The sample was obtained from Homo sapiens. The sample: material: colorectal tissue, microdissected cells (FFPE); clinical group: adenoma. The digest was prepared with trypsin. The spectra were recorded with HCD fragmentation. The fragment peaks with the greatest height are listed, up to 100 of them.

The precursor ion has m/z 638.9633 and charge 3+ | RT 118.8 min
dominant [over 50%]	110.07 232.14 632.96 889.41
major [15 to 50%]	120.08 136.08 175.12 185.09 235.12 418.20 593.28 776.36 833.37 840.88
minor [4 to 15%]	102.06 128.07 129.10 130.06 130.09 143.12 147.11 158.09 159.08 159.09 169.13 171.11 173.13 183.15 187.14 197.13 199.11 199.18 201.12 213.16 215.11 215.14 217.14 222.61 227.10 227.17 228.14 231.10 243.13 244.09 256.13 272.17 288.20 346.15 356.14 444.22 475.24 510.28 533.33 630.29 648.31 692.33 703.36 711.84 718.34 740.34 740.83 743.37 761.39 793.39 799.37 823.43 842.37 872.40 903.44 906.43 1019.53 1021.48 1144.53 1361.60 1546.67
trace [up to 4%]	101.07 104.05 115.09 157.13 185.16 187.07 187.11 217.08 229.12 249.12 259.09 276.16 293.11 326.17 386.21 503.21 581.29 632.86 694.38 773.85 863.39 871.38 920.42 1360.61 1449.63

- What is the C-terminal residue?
  Arginine, R.

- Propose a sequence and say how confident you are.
  HPEEFNPDRFLDADGR
Probability correct: 99%
Not ruled out: -

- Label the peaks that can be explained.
  102.06  immonium E
110.07  immonium H
120.08  immonium F
158.09  y1-NH3
159.08  internal DA-CO
175.12  y1
187.07  internal DA
199.11  internal PE-CO
201.12  internal LD-CO
215.11  y2-NH3
227.10  internal PE
229.12  internal LD
231.10  internal EE-CO
232.14  y2
235.12  b2
244.09  internal ADG
259.09  internal EE
346.15  b3-H2O
356.14  internal PEE
418.20  y4
475.24  y8(2+)
503.21  internal PEEF
581.29  y10(2+)
593.28  y15(3+)
632.96  precursor-H2O(3+)
711.84  y12(2+)
740.34  b12-H2O(2+)
740.83  b12-NH3(2+)
776.36  y13(2+)
793.39  y7
840.88  y14(2+)
842.37  b14(2+)
889.41  y15(2+)